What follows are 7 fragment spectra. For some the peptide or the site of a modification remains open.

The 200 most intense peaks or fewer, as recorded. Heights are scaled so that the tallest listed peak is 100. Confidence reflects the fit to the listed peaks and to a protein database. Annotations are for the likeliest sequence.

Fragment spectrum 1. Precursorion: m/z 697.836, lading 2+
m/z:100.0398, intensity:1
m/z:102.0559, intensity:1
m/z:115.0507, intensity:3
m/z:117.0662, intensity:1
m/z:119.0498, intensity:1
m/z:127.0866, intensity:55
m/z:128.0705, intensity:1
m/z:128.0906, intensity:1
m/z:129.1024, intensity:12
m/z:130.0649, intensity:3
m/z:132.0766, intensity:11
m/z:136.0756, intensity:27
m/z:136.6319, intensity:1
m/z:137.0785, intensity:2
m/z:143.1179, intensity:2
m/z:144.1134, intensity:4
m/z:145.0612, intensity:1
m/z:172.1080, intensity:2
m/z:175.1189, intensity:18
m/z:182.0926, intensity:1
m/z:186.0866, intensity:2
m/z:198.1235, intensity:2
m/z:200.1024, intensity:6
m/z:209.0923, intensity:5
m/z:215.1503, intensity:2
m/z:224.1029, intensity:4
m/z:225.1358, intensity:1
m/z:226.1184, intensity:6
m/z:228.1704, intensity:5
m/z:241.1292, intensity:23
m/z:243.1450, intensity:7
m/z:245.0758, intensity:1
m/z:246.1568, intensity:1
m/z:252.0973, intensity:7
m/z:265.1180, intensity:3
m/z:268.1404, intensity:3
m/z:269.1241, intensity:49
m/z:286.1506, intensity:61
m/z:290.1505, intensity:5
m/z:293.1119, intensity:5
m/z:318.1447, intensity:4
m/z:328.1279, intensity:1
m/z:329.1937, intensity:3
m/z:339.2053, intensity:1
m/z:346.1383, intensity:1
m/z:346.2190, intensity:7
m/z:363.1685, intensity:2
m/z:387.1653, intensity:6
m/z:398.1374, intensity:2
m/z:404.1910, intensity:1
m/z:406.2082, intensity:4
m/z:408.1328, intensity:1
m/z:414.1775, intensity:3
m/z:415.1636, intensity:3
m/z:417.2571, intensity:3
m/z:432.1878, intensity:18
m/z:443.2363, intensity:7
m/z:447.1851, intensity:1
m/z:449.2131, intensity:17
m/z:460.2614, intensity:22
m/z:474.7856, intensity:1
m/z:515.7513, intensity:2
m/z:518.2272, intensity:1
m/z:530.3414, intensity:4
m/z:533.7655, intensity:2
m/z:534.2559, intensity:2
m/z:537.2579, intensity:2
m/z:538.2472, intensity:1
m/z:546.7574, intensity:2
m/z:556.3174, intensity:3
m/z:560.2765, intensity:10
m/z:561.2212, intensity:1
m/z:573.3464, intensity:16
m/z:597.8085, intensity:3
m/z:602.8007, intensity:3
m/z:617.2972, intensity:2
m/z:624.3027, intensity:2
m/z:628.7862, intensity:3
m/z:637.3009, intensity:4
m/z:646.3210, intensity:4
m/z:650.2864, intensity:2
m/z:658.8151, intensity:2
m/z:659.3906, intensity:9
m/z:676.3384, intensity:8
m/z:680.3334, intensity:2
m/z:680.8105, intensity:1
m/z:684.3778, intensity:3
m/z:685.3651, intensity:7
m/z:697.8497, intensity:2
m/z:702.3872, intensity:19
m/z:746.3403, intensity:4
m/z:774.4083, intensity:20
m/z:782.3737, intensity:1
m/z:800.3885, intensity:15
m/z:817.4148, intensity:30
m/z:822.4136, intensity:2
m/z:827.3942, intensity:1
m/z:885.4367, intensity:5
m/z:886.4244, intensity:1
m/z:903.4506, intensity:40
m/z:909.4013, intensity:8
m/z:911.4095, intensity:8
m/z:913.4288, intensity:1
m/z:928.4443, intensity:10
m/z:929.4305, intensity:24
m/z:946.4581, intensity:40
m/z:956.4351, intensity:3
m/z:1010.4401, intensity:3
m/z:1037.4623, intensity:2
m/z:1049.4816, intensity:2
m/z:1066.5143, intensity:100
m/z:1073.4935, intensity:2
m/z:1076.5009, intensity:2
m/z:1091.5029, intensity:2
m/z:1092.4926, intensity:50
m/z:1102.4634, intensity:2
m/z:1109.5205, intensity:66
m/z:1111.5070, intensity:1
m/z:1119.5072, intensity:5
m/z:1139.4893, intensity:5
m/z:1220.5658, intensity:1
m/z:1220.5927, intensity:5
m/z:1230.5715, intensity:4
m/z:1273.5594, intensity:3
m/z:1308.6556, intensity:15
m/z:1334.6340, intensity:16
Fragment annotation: nothing assigned
Candidates: none found

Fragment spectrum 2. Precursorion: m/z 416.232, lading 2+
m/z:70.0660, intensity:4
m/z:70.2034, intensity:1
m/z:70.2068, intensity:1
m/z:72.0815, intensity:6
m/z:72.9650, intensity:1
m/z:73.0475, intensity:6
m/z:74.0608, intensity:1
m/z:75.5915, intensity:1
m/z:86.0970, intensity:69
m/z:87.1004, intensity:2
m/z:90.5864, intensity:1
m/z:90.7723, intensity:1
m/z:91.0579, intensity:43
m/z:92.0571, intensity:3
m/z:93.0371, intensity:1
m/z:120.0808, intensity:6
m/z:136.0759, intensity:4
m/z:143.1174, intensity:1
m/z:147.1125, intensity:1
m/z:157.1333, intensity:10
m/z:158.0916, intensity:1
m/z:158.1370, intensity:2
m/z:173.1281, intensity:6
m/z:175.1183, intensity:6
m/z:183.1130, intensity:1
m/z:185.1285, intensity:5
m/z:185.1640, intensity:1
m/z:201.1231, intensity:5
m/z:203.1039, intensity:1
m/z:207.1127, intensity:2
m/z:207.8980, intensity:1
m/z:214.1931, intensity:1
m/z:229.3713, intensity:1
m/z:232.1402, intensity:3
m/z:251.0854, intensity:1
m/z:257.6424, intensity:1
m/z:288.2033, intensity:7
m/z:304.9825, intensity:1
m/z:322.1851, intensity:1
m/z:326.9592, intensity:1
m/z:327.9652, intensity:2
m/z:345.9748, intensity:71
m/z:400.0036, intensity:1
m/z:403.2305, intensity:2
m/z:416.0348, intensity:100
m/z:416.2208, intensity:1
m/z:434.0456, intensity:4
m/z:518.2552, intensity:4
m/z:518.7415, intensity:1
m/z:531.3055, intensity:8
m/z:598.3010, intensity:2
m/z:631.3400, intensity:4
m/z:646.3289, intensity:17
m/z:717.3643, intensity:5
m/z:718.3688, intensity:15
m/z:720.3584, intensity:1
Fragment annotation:
m/z 175.1183: y1
m/z 288.2033: y2
m/z 403.2305: y3
m/z 518.2552: y4
m/z 631.3400: y5
m/z 718.3688: y6
m/z 201.1231: b2
m/z 158.0916: y1-NH3
m/z 183.1130: b2-H2O
m/z 173.1281: a2
m/z 86.0970: immonium L/I
m/z 87.1004: immonium L/I 13C
Candidates:
1) LSIDDLR	85%
2) LSLDDLR	10%
Mass alone cannot separate the I and L versions.
Calculated mass: 830.4498 Da

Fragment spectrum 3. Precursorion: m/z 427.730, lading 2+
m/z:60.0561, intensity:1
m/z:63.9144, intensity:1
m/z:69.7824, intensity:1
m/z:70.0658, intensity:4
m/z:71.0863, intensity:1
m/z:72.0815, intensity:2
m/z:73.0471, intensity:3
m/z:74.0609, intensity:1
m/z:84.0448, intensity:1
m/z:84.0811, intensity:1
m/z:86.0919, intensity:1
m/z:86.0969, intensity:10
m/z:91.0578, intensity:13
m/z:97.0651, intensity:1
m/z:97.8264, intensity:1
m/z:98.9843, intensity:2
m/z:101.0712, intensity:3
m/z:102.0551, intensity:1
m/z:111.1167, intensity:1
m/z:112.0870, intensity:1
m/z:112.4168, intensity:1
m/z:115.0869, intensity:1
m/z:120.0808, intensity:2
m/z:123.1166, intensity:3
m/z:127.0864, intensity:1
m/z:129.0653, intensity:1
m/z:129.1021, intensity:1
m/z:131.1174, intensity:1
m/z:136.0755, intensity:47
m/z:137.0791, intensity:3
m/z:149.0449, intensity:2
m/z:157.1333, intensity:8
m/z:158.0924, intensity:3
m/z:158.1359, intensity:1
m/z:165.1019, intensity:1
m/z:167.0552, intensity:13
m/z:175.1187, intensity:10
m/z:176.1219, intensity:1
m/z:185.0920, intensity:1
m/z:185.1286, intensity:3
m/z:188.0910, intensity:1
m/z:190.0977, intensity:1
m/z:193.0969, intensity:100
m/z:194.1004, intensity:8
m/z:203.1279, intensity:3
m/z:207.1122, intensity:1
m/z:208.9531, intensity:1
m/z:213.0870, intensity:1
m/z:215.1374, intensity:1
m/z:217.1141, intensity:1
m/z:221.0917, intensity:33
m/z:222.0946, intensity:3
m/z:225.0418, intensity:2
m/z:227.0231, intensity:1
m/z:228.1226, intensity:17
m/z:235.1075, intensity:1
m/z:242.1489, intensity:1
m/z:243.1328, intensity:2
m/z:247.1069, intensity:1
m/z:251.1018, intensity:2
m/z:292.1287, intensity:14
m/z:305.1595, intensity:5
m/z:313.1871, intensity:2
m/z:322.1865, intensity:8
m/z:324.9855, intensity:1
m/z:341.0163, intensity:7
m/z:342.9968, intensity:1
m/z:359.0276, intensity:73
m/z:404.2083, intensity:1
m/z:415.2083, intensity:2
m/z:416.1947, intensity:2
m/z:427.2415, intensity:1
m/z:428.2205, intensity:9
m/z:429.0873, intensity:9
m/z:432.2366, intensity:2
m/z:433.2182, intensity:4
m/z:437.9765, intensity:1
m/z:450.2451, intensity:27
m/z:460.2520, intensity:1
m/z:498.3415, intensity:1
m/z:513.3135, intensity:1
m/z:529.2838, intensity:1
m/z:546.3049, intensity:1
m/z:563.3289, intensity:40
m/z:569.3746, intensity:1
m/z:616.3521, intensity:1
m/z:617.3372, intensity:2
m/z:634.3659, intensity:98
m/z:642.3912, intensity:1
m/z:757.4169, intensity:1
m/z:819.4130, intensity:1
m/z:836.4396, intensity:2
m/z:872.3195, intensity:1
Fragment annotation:
m/z 175.1187: y1
m/z 322.1865: y2
m/z 450.2451: y3
m/z 563.3289: y4
m/z 634.3659: y5
m/z 221.0917: b2
m/z 292.1287: b3
m/z 158.0924: y1-NH3
m/z 305.1595: y2-NH3
m/z 432.2366: y3-H2O
m/z 433.2182: y3-NH3
m/z 546.3049: y4-NH3
m/z 617.3372: y5-NH3
m/z 193.0969: a2
m/z 157.1333: internal-AL-CO
m/z 185.1286: internal-AL
m/z 207.1122: internal-YA-CO
m/z 235.1075: internal-YA
m/z 242.1489: internal-LQ
m/z 313.1871: internal-ALQ
m/z 460.2520: internal-ALQF
m/z 84.0448: immonium Q-NH3
m/z 86.0969: immonium L/I
m/z 101.0712: immonium Q
m/z 112.0870: immonium R-NH3
m/z 120.0808: immonium F
m/z 136.0755: immonium Y
m/z 137.0791: immonium Y 13C
m/z 158.1359: internal-AL-CO 13C
m/z 176.1219: y1 13C
m/z 194.1004: a2 13C
m/z 222.0946: b2 13C
Candidates:
1) GYALQFR	80%

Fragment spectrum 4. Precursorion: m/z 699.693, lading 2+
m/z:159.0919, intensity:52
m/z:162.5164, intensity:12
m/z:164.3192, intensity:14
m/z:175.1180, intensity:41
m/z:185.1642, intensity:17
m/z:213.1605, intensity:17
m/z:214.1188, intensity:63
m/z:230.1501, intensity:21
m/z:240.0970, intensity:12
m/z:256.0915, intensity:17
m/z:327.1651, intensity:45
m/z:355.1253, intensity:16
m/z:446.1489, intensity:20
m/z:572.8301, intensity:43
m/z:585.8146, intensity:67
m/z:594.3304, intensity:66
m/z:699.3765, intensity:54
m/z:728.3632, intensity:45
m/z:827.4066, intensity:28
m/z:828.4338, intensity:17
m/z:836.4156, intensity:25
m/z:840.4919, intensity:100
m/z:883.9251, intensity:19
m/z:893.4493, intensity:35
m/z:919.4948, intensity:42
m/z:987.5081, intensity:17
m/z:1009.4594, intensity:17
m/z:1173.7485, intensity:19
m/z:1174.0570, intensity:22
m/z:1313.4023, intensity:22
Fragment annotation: nothing assigned
Candidates: none found

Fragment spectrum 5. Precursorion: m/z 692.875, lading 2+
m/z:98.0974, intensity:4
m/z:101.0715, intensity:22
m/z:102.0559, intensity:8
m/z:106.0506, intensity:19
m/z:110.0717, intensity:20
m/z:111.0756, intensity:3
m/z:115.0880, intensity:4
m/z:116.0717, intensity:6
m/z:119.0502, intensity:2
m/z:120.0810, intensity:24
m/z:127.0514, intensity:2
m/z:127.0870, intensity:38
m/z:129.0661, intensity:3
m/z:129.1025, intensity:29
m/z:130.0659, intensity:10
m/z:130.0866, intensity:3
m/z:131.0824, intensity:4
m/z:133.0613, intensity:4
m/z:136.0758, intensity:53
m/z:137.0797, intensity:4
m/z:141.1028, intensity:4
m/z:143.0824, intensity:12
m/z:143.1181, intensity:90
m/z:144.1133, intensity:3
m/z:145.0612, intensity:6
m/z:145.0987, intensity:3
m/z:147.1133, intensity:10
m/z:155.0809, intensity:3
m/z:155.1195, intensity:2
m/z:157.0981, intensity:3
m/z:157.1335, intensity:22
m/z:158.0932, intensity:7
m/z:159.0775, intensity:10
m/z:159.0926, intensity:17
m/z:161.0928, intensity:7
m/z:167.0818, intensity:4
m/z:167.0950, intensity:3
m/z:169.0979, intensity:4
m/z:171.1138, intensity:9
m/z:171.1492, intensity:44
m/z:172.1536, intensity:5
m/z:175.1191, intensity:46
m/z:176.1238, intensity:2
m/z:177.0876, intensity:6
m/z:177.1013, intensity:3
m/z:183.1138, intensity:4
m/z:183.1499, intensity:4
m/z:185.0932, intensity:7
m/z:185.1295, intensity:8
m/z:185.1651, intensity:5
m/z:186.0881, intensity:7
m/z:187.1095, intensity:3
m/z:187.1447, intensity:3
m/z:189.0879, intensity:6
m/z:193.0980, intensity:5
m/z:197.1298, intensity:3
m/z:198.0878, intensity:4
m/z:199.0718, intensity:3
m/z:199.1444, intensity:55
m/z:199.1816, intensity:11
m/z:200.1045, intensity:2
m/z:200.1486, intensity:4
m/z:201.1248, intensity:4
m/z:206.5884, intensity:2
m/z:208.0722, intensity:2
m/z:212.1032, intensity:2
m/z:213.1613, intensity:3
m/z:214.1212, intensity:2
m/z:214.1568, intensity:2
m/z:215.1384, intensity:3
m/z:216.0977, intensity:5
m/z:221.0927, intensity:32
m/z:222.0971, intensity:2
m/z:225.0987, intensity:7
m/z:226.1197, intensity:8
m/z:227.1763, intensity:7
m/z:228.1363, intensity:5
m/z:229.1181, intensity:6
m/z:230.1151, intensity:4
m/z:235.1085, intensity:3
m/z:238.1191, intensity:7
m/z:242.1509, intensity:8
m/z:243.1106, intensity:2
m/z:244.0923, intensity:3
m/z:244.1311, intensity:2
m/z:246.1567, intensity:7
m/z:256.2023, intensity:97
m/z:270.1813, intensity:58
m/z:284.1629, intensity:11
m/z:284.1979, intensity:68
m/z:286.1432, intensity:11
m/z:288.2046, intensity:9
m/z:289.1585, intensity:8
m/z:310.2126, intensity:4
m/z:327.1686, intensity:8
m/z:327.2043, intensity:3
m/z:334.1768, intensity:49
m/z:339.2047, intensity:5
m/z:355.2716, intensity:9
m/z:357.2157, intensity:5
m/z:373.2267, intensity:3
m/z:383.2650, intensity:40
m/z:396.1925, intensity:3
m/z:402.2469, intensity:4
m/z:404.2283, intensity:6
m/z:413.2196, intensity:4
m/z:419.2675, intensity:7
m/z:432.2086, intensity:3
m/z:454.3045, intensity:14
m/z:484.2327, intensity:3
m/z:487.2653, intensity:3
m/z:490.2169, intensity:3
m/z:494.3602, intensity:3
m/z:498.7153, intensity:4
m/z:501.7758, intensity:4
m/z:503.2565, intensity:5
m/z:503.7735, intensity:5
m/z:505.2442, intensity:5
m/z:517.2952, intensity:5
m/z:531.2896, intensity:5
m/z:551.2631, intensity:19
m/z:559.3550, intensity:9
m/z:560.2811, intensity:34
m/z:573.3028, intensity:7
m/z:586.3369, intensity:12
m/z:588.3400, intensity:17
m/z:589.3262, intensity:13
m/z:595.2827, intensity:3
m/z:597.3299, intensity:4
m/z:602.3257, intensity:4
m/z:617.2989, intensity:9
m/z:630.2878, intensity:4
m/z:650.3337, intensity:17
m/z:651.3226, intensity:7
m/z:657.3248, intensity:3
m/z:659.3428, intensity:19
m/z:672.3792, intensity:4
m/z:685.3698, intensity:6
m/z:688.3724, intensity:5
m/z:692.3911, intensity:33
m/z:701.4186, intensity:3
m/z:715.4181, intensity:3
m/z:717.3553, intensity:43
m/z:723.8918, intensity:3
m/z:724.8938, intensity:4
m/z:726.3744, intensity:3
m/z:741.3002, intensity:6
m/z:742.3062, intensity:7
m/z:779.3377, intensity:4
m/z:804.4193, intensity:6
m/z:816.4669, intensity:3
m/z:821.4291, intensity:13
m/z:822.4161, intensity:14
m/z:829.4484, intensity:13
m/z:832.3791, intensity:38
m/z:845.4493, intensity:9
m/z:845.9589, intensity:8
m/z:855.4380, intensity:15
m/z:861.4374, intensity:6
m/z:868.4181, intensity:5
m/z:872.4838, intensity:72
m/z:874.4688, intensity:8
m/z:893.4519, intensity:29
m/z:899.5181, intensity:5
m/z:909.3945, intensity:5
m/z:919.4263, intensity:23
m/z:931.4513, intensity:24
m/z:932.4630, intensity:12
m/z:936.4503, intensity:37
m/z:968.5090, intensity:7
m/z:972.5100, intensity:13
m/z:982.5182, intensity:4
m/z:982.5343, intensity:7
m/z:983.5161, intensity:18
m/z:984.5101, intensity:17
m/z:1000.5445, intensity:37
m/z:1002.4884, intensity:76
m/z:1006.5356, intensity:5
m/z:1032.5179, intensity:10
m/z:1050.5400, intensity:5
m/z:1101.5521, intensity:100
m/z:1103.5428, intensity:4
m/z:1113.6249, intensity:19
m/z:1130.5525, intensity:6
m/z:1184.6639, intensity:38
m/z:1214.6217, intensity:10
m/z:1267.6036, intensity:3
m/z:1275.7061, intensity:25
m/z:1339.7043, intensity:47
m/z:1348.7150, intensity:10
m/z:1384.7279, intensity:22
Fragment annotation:
m/z 175.1191: y1
m/z 288.2046: y2
m/z 602.3257: y5
m/z 972.5100: y9
m/z 1101.5521: y10
m/z 1214.6217: y11
m/z 171.1138: b2
m/z 284.1979: b3
m/z 968.5090: b10
m/z 158.0932: y1-NH3
m/z 143.1181: a2
m/z 256.2023: a3
m/z 101.0715: immonium Q
m/z 102.0559: immonium E
m/z 176.1238: y1 13C
Candidates:
1) LGIEADIAQGELR	50%

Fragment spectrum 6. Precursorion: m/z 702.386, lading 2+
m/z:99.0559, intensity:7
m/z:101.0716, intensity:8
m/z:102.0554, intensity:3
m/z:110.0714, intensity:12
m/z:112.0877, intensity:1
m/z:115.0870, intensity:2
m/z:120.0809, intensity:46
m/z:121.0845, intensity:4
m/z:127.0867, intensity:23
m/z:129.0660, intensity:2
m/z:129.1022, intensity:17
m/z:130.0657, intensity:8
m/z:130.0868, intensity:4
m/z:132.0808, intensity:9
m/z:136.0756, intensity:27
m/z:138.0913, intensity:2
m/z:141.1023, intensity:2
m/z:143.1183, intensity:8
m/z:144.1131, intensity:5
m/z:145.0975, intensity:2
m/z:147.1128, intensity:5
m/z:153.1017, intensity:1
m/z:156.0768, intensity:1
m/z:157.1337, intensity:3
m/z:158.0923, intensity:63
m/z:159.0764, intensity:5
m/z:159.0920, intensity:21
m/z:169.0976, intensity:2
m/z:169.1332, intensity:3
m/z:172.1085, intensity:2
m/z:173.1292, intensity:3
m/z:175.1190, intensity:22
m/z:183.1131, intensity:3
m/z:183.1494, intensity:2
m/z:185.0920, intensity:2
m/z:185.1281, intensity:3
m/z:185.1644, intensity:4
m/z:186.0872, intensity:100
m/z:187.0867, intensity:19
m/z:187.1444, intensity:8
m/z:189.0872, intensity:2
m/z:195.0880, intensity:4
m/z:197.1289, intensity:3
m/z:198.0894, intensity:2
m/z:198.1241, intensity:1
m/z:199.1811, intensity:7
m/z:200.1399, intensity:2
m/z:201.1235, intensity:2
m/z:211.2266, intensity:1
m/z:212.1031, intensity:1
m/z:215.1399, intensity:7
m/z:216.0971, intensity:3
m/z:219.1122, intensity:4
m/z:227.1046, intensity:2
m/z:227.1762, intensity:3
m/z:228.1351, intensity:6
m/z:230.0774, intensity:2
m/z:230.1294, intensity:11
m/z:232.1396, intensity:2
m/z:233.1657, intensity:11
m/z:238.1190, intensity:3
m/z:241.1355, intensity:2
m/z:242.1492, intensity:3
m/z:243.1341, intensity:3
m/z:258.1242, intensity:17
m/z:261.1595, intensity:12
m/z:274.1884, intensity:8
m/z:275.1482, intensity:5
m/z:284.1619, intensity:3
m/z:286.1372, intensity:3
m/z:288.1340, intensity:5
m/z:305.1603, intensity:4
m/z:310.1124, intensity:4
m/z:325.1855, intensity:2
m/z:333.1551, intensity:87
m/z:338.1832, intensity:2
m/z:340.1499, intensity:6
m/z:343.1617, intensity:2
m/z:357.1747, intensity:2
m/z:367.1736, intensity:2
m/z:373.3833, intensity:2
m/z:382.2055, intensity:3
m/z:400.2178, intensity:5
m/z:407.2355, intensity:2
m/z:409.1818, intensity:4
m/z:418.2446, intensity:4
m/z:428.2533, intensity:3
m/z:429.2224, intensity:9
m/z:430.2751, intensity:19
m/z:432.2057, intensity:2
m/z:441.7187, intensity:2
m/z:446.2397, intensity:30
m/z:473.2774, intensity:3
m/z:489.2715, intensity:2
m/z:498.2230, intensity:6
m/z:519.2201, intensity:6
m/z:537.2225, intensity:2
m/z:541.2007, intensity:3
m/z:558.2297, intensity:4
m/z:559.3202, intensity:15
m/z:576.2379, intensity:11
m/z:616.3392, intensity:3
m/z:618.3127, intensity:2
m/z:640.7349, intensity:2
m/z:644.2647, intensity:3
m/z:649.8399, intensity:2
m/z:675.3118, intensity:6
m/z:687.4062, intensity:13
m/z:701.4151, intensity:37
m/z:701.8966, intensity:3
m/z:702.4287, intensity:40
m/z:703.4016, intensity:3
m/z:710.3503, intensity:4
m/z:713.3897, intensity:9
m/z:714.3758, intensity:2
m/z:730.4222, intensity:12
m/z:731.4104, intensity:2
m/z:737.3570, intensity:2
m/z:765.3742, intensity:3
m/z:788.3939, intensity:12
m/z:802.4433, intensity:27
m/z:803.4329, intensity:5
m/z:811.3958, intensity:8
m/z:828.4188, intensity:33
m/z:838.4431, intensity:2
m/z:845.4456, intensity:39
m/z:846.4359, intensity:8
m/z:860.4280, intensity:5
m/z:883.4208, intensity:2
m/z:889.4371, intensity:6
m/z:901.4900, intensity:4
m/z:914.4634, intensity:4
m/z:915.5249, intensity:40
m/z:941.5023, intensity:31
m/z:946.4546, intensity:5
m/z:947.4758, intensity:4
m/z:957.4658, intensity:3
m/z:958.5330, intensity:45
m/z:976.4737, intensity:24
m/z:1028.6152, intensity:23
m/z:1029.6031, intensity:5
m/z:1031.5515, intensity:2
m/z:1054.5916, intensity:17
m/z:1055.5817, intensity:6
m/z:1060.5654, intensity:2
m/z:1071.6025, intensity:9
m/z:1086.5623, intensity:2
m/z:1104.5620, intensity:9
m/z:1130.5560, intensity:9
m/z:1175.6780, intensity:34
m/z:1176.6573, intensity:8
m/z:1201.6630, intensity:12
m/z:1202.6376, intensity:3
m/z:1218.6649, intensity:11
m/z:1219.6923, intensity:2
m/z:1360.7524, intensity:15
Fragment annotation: nothing assigned
Candidates: no peptide assigned

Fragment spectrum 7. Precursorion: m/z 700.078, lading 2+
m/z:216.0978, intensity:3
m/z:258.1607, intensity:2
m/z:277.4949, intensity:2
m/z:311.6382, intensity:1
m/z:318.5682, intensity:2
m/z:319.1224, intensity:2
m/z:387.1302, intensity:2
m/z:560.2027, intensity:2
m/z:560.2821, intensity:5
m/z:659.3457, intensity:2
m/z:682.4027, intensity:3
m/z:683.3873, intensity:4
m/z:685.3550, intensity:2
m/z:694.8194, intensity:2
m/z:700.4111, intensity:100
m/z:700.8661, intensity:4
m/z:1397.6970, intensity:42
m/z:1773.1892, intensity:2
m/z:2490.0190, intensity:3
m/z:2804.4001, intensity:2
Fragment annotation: nothing assigned
Candidates: not identified

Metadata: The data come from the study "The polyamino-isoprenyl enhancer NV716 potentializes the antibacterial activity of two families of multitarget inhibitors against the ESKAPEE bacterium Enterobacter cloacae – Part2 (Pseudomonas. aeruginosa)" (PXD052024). Derived from Pseudomonas aeruginosa BWHPSA046. For digestion, trypsin was used. The peptides were measured on Q Exactive Plus. The peak lists were processed by MaxQuant, which moves fragments of known charge to their 1+ m/z.